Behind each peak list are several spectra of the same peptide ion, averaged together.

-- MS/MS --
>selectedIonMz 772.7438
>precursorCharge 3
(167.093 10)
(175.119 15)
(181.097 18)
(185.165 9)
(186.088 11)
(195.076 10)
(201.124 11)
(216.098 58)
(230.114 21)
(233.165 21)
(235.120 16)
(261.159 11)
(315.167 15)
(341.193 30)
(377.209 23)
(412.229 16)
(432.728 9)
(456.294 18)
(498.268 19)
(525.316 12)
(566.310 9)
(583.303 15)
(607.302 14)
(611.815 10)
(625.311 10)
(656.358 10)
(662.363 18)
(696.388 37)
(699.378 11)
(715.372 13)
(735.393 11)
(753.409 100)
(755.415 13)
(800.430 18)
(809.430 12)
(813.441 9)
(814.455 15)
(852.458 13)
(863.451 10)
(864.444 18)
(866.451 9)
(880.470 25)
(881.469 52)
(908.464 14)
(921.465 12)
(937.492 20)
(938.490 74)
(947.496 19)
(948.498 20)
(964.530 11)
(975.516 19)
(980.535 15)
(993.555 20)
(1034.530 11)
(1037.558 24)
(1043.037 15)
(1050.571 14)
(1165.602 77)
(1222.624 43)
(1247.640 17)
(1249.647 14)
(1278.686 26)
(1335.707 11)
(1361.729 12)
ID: TNVPHIFAIGDIVGQ[+0.9840]PMLAHKG
Certainty: 99%
Mods: deamidation on Q15
Elemental formula: C105H166N28O29S
Calculated mass: 2315.2096 Da
Matched intensity: 41%
Bonds covered: 13 of 21
Protein: Dihydrolipoyl dehydrogenase (lpdA, P0A9P0)
Matched peaks: 216.098 (b2); 233.165 (internal IF-CO); 235.120 (internal PH); 261.159 (internal IF); 315.167 (b3); 341.193 (y3); 377.209 (y7²⁺); 525.316 (y5); 566.310 (internal PHIFA); 583.303 (b11²⁺); 625.311 (y12-NH3²⁺); 656.358 (y6); 662.363 (b6); 753.409 (y7); 809.430 (b7); 863.451 (b8-NH3); 880.470 (b8); 993.555 (b9); 1050.571 (b10); 1165.602 (b11); 1278.686 (b12)

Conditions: The origin of the sample is Escherichia coli. Ion dissociation was performed by HCD.